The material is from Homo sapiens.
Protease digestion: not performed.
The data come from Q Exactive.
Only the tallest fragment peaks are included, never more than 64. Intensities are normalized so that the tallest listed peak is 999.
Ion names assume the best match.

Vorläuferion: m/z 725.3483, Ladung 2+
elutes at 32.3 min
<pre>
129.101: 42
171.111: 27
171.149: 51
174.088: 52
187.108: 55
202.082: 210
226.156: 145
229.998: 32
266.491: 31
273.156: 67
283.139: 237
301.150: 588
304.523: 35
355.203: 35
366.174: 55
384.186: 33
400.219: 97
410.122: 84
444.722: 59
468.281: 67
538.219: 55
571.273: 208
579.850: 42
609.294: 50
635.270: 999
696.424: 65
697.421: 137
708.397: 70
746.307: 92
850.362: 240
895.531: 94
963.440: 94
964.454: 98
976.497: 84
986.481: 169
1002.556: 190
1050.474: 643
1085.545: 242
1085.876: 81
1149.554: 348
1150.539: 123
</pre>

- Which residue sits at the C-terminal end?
  Glutamate, E.

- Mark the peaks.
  [(410.122, "y3 +M[Oxidation]DE"), (538.219, "y4 +K"), (635.270, "y5 +P"), (850.362, "y7 +SQ"), (963.440, "y8 +L"), (1050.474, "y9 +S"), (1149.554, "y10 +V"), (202.082, "b2 +NS"), (301.150, "b3 +V"), (400.219, "b4 +V"), (571.273, "y5-CH4SO"), (746.307, "y6-NH3"), (986.481, "y9-CH4SO"), (1085.545, "y10-CH4SO"), (283.139, "b3-H2O"), (174.088, "a2"), (273.156, "a3"), (187.108, "internal-SV"), (226.156, "internal-PK")]

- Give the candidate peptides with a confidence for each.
  NSVVSLSQPKM[Oxidation]DE, 0.99

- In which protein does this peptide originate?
  Transitional endoplasmic reticulum ATPase (VCP, P55072), residues 36 to 48.

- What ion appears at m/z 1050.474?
  The m/z 1050.474 peak is y9, meaning the last 9 residues (SLSQPKMDE), charge 1+.